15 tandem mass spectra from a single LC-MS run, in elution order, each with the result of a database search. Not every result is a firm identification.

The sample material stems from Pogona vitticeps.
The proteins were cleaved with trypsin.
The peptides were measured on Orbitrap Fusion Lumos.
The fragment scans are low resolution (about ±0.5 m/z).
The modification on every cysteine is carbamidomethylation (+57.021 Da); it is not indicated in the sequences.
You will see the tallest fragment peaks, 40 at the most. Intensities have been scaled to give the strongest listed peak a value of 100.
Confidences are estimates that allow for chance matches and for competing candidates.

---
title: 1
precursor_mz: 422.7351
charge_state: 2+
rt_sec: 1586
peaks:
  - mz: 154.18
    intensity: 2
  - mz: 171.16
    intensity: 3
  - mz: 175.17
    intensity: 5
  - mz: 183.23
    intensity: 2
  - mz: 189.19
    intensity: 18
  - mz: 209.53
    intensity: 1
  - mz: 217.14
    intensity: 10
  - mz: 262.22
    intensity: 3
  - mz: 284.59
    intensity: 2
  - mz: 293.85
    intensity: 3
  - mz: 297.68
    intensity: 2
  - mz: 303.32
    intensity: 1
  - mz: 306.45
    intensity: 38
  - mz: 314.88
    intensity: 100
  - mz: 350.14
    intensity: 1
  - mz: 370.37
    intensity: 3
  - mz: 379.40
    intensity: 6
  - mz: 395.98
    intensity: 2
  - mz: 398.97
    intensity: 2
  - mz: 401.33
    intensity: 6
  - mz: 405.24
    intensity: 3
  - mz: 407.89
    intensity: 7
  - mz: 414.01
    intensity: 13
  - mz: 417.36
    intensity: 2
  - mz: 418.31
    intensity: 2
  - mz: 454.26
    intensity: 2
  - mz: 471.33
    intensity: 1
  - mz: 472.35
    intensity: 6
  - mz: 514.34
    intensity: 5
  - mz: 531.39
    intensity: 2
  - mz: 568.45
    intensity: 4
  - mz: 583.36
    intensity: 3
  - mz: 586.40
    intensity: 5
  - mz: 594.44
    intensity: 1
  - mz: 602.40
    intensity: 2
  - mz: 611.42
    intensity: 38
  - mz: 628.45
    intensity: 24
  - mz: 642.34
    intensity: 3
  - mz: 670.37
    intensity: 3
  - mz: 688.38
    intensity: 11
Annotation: none made
Likeliest peptide: unidentified

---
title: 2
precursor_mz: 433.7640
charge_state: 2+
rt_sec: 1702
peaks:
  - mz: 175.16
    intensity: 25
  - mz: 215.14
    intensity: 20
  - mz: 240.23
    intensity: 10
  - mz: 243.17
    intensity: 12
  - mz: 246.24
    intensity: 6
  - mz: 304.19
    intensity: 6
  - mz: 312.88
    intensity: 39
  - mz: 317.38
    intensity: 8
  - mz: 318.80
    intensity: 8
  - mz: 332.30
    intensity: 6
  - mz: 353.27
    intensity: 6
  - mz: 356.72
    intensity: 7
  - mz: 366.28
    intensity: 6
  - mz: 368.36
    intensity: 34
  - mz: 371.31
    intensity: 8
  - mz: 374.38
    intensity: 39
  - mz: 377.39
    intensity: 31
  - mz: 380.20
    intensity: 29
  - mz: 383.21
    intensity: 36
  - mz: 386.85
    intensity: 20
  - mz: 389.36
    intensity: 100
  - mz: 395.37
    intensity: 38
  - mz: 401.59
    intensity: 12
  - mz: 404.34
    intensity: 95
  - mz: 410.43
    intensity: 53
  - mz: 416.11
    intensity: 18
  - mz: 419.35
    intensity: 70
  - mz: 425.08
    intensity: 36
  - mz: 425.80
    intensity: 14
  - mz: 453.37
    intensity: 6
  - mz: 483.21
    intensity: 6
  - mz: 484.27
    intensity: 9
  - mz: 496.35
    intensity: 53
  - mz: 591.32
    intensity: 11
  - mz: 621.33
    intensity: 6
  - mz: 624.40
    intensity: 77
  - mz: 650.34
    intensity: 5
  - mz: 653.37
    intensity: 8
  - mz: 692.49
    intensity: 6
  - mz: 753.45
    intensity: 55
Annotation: y1 +R at 175.16, y2 +A at 246.24, y3 +K at 374.38, y5 +HL at 624.40, y5++ at 312.88, y6 +E at 753.45, y6++ at 377.39, b2 +LE at 243.17, b3 +H at 380.20, b5 +LK at 621.33, b6 +A at 692.49, a2 at 215.14, p-H2O++ at 425.08
Likeliest peptide: LEHLKAR - medium; LEHARIK - very low
Another sequence also explains some of the peaks.

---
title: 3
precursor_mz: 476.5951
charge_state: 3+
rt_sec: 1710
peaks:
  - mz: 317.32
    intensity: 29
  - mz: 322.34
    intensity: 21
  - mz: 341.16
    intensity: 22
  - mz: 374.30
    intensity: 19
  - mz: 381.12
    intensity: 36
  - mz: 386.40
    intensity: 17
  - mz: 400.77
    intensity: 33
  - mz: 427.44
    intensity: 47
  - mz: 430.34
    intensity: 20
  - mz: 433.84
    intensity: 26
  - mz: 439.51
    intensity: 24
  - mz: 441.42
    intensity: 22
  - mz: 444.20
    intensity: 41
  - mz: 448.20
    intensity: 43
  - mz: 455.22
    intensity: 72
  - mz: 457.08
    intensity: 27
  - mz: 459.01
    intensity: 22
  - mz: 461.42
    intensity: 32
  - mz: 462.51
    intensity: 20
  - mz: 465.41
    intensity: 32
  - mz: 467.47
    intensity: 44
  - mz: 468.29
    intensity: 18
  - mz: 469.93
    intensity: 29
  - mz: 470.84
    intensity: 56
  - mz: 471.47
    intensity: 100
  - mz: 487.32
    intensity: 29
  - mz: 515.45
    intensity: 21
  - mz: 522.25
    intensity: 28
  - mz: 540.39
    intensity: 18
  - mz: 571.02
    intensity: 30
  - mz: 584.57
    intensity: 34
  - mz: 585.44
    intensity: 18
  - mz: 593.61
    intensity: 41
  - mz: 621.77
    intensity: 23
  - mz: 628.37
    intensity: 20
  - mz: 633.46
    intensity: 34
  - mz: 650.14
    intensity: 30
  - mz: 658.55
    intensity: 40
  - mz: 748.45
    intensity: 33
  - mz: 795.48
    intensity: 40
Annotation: y4 at 448.20, y6 +GK at 633.46, y6++ at 317.32, y7 +D at 748.45, y9++ +PQ at 487.32, b7 at 795.48, p-H2O+++ at 470.84
Likeliest peptide: GRQIPQDGKTTAR - medium

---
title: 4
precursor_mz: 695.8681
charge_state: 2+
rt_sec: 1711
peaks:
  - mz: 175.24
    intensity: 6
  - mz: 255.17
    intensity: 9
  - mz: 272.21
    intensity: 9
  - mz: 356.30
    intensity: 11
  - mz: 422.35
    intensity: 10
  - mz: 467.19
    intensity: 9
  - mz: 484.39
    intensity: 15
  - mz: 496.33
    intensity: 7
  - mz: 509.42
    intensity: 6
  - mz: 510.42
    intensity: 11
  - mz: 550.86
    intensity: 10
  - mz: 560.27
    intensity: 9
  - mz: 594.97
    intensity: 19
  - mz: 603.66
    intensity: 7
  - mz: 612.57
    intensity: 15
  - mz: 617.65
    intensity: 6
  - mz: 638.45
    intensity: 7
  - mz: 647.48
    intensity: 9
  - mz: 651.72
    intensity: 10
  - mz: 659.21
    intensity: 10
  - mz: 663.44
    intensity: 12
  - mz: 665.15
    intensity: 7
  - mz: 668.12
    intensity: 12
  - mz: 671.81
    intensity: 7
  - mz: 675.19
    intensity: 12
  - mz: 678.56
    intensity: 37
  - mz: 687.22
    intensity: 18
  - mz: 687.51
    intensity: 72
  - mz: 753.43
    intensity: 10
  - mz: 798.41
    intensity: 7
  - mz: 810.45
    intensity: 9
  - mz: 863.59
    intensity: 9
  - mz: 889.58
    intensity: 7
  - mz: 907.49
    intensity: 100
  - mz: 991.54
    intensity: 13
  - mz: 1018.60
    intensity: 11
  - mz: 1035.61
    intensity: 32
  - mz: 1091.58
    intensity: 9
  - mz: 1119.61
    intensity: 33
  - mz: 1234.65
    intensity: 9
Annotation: none made
Likeliest peptide: unknown

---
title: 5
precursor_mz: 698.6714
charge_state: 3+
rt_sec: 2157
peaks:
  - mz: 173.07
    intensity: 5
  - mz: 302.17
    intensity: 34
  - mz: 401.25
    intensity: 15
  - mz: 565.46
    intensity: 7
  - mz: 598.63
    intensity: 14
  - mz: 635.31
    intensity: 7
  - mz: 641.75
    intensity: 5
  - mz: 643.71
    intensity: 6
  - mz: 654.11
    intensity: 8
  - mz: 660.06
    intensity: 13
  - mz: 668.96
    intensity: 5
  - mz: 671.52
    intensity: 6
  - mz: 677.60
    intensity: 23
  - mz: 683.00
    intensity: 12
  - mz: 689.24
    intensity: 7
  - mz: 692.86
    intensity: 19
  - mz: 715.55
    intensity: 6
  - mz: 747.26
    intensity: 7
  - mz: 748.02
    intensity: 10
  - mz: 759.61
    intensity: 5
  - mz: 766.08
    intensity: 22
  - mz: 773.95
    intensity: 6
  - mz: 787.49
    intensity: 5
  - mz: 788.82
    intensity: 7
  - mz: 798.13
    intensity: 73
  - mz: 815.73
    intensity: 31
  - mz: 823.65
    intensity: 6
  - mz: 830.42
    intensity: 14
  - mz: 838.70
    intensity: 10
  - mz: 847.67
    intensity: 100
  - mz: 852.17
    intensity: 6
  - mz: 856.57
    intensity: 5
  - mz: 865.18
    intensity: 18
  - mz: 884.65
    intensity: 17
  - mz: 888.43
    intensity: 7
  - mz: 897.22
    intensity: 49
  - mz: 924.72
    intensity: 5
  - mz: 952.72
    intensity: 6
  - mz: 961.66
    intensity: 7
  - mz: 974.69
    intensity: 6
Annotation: none made
Likeliest peptide: unidentified

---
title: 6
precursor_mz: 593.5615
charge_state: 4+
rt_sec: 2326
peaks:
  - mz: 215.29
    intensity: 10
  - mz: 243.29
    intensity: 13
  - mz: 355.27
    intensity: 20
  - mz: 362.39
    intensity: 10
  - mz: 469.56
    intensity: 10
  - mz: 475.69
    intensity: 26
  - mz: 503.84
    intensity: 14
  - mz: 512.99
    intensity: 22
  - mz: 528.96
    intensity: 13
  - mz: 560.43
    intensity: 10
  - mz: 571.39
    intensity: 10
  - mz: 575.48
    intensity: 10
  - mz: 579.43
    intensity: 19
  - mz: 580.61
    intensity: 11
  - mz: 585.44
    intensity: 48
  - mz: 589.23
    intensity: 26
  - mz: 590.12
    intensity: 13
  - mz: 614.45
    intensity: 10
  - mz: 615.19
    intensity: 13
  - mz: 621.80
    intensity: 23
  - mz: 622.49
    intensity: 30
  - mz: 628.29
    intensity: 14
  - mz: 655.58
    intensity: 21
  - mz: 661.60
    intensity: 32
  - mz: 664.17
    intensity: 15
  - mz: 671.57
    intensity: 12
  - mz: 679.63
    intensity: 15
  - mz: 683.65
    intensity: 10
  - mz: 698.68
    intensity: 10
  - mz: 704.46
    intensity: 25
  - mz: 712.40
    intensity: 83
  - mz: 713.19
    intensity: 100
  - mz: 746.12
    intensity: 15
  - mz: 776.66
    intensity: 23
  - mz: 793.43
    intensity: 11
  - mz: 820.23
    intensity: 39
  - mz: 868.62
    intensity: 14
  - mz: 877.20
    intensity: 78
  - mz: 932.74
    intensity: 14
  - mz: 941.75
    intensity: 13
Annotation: none made
Likeliest peptide: no confident match

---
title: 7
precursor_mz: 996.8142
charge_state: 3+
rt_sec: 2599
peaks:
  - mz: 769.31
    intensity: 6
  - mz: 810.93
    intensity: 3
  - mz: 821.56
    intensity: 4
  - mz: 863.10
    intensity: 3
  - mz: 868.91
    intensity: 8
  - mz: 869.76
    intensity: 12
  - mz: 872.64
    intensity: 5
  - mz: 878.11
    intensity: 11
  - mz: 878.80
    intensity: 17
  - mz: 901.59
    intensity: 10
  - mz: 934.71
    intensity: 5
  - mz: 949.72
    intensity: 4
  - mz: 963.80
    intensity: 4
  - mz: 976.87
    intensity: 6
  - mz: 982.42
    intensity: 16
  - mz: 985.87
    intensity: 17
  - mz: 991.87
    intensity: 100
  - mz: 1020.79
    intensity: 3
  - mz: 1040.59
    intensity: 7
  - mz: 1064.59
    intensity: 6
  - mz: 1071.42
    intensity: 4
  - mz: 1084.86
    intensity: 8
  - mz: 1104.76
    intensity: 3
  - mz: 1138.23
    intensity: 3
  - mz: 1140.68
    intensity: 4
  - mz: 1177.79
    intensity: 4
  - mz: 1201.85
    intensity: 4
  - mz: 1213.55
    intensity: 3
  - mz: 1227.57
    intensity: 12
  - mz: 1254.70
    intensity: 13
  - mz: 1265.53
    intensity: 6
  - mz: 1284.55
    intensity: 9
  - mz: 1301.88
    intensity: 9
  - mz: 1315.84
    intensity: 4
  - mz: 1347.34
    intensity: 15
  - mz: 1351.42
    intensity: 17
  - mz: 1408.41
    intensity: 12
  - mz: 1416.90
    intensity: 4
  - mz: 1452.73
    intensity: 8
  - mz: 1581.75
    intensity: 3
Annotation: y8 at 821.56, y10 +NE at 1064.59, y11 +I at 1177.79, y14 +TSS at 1452.73, y15 +E at 1581.75, y24+++ at 878.11, b16++ at 863.10, b20++ at 1084.86, b22++ +FS at 1201.85, b24++ +AG at 1265.53
Likeliest peptide: GGQDNSRRLTGQHETSSINEFSAGVANR - fairly high
Monoisotopic mass: 2987.4194 Da | Taxon: Pogona vitticeps | Order taken from the database: G1-D4, N5-H13, T15-S16, N19-E20, F21-S22, A23-G24, V25-R28

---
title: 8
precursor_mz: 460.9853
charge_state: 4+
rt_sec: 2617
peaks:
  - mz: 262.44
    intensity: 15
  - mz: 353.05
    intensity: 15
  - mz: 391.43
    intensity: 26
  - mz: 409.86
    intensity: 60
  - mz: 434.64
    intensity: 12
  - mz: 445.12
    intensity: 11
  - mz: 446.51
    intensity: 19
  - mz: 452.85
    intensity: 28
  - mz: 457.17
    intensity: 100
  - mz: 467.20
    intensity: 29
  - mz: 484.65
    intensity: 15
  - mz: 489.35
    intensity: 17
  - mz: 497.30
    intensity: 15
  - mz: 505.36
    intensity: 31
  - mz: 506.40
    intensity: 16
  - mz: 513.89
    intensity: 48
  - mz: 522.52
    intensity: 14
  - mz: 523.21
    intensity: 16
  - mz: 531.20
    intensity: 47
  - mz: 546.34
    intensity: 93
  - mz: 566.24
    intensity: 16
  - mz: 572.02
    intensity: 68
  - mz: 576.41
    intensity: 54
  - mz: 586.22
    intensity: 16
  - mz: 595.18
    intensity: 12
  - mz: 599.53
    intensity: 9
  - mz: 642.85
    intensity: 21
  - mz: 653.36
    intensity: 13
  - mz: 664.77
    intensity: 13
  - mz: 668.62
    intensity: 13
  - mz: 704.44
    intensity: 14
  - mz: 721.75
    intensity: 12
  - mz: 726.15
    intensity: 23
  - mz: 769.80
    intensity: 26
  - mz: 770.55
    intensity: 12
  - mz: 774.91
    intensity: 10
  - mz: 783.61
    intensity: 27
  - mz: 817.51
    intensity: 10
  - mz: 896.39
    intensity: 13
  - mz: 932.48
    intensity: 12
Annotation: none made
Likeliest peptide: not identified

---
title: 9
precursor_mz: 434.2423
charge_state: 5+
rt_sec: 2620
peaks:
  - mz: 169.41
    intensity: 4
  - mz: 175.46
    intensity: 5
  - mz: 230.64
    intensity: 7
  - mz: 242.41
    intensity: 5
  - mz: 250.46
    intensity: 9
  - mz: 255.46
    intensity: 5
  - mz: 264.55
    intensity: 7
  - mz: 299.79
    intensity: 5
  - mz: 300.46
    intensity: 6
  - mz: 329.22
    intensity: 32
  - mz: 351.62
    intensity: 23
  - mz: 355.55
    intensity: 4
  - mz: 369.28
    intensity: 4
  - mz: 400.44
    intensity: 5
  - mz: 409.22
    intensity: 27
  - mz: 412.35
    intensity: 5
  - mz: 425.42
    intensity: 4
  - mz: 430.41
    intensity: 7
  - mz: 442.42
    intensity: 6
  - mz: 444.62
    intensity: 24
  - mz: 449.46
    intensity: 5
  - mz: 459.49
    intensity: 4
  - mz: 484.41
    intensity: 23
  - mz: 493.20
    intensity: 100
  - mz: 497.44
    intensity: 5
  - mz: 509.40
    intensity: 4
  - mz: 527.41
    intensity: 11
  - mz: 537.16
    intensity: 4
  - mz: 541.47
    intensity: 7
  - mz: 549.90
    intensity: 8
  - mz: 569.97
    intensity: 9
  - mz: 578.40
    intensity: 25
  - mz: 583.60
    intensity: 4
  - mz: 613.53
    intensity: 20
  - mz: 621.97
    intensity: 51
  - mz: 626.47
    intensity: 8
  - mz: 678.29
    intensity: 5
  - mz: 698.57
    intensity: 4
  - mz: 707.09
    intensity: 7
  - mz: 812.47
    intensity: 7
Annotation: none made
Likeliest peptide: no peptide assigned

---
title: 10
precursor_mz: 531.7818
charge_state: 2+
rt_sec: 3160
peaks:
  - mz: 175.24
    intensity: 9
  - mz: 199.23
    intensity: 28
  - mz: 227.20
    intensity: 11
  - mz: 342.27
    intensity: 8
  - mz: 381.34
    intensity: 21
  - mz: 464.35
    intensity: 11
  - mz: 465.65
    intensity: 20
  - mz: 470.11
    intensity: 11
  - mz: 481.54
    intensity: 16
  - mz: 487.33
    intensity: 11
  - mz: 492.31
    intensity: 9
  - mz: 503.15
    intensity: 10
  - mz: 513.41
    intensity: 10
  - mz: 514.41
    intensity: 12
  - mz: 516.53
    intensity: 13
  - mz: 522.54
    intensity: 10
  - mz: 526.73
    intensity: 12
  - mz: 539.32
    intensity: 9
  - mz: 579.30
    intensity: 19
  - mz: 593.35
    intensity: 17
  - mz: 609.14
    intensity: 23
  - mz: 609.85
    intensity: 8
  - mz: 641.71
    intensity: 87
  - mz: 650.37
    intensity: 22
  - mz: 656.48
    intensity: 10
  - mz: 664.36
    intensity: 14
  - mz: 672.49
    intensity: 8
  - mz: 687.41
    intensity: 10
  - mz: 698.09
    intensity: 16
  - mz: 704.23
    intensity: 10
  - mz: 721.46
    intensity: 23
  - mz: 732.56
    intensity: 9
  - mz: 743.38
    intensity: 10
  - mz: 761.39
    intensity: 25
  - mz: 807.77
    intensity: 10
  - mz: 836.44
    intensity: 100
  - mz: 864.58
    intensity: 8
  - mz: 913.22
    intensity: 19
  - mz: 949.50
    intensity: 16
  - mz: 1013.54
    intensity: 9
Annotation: y1 +R at 175.24, y4 +FAA at 464.35, y5 +D at 579.30, y6 +A at 650.37, y7 +A at 721.46, y8 +D at 836.44, y9 +L at 949.50, b2 +LL at 227.20, b3 +D at 342.27, a2 at 199.23
Likeliest peptide: LLDAADFAAR - high
Monoisotopic mass: 1061.5506 Da | Taxon: Pogona vitticeps | Order taken from the database: F7-A9

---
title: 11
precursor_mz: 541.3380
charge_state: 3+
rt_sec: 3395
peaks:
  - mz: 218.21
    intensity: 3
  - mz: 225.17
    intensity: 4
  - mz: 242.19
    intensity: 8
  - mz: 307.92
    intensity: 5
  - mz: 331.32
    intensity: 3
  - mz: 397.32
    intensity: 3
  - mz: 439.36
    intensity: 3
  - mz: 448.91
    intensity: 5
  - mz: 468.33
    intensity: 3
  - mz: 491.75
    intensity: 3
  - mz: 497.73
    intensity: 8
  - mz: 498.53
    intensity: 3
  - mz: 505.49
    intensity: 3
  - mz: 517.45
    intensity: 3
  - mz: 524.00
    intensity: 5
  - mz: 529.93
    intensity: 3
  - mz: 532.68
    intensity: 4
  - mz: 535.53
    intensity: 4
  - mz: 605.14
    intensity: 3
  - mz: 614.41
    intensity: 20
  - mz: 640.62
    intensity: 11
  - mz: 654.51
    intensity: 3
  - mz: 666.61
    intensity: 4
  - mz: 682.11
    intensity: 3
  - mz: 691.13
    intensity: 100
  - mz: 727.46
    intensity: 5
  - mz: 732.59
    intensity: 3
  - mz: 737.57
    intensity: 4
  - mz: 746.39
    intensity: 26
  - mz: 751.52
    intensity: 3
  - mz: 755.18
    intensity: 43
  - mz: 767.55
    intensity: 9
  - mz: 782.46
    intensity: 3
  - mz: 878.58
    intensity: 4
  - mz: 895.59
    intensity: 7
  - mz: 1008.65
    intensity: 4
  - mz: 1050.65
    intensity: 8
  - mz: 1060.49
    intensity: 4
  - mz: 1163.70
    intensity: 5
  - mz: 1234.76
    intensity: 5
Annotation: none made
Likeliest peptide: no peptide assigned

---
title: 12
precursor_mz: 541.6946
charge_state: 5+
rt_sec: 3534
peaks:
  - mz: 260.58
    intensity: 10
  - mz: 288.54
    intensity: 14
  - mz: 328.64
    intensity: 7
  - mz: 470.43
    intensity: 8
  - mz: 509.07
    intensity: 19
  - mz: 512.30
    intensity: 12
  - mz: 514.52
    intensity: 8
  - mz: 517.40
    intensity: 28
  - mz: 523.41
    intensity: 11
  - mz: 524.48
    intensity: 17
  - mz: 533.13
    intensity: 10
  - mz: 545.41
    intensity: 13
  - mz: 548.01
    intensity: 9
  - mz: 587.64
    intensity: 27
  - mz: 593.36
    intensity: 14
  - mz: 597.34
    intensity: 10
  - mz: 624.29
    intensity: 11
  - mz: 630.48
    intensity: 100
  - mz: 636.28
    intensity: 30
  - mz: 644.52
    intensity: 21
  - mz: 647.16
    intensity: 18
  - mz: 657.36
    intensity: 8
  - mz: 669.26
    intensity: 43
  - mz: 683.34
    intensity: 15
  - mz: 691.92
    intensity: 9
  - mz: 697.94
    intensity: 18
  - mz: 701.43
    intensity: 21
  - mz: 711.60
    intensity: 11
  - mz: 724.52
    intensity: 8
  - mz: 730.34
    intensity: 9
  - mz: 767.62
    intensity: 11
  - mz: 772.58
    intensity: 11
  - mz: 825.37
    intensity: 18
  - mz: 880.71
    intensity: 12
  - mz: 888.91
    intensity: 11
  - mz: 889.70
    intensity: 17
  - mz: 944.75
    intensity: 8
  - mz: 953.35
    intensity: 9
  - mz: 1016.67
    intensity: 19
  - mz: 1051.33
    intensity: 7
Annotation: none made
Likeliest peptide: not identified

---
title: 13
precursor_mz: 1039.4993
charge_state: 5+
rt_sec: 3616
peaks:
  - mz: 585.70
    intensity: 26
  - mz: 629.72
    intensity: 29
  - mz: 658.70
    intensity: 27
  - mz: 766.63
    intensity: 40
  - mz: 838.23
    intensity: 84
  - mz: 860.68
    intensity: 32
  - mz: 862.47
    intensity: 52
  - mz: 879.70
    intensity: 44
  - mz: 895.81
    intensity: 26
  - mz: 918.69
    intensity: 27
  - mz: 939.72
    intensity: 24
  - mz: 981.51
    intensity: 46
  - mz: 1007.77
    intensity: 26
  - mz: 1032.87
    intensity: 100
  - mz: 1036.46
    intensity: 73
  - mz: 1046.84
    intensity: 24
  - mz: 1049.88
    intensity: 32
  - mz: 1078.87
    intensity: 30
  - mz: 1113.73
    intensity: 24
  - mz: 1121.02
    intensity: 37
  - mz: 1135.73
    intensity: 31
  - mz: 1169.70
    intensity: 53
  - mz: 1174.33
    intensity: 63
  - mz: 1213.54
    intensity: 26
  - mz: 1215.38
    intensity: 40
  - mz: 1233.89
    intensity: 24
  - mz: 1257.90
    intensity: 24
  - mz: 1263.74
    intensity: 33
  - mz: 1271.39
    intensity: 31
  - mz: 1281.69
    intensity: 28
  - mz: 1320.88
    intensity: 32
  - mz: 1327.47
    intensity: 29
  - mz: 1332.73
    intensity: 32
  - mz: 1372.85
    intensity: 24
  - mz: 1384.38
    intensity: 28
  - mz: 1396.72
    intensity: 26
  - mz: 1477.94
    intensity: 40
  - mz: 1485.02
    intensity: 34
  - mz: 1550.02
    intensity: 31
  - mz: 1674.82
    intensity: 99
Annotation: none made
Likeliest peptide: unassigned

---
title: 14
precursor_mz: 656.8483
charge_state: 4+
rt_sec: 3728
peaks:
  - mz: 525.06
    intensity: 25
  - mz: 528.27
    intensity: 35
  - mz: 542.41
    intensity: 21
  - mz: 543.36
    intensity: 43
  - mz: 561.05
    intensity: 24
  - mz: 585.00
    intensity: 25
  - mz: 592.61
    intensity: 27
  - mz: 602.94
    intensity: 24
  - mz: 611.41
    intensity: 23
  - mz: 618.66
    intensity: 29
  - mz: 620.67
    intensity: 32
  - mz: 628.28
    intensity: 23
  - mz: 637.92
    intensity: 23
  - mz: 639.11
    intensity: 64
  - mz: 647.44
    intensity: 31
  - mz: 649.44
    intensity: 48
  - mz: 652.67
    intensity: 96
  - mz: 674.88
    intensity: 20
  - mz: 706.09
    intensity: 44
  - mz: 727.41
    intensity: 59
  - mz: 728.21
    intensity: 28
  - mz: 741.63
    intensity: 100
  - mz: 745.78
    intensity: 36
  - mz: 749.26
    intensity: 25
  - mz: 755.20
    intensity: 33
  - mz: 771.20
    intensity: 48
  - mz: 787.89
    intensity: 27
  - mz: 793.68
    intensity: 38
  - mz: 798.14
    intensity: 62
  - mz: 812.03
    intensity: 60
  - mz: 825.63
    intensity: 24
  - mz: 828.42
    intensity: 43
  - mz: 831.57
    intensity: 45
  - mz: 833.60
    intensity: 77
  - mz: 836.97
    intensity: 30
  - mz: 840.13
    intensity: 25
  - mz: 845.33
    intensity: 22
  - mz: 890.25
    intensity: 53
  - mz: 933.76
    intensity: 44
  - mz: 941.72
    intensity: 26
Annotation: none made
Likeliest peptide: no peptide assigned

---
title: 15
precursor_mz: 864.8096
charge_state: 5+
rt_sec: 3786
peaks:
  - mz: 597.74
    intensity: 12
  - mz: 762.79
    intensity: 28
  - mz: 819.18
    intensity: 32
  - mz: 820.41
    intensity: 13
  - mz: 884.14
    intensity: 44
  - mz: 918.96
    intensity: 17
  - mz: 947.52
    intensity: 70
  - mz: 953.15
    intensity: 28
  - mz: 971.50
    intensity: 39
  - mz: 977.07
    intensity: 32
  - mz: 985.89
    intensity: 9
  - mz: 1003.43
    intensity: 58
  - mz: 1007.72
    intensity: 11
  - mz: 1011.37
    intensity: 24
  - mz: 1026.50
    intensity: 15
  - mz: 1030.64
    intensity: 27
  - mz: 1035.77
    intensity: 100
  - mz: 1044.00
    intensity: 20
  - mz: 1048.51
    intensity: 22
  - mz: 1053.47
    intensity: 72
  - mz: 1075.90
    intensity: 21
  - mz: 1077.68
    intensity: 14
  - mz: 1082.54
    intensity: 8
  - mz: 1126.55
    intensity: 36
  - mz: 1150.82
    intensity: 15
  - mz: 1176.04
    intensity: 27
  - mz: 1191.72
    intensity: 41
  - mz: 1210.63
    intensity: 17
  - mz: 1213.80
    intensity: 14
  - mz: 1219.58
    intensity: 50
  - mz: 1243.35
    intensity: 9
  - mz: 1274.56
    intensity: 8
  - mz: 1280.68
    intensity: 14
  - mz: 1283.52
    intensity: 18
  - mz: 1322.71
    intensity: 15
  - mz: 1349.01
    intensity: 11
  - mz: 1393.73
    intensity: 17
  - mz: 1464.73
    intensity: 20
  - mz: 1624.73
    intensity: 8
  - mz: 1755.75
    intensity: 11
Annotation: none made
Likeliest peptide: none found